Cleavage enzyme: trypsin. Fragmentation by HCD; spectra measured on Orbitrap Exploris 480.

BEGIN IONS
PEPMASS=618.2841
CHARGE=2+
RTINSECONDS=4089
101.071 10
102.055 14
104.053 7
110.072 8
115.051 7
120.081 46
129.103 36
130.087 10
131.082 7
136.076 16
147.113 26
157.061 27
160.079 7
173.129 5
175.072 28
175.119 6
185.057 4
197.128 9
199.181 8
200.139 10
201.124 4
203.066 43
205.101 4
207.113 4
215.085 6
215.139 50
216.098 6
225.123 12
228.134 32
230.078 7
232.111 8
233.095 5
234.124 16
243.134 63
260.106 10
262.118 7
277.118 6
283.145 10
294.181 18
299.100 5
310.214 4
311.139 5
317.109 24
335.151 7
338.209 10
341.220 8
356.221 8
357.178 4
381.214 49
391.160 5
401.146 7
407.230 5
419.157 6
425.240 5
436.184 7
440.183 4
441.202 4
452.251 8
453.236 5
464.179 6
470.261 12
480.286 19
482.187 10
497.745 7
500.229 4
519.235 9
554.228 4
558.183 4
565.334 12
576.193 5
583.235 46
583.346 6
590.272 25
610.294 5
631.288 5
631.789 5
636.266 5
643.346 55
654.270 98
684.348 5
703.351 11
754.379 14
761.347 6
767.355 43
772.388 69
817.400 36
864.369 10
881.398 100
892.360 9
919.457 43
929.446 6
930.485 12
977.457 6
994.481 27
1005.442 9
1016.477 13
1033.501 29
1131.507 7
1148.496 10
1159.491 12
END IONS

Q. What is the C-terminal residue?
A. Lysine [K].

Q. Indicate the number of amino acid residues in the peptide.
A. Residue count: 10.

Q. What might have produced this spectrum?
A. SDNFEYVSFK
Confidence: 0.99

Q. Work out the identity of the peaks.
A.
- 147.113: y1
- 294.181: y2
- 381.214: y3
- 480.286: y4
- 643.346: y5
- 772.388: y6
- 919.457: y7
- 1033.501: y8
- 203.066: b2
- 317.109: b3
- 464.179: b4
- 129.103: y1-H2O
- 130.087: y1-NH3
- 754.379: y6-H2O
- 1016.477: y8-NH3
- 1131.507: y9-NH3
- 185.057: b2-H2O
- 299.100: b3-H2O
- 576.193: b5-NH3
- 175.072: a2
- 436.184: a4
- 391.160: int. NFE
- 440.183: int. FEY
- 554.228: int. NFEY
- 102.055: immonium E
- 120.081: immonium F
- 136.076: immonium Y

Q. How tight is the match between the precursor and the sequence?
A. theoretical_mz=618.2826; error=+2.4 ppm.

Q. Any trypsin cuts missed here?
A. It has none.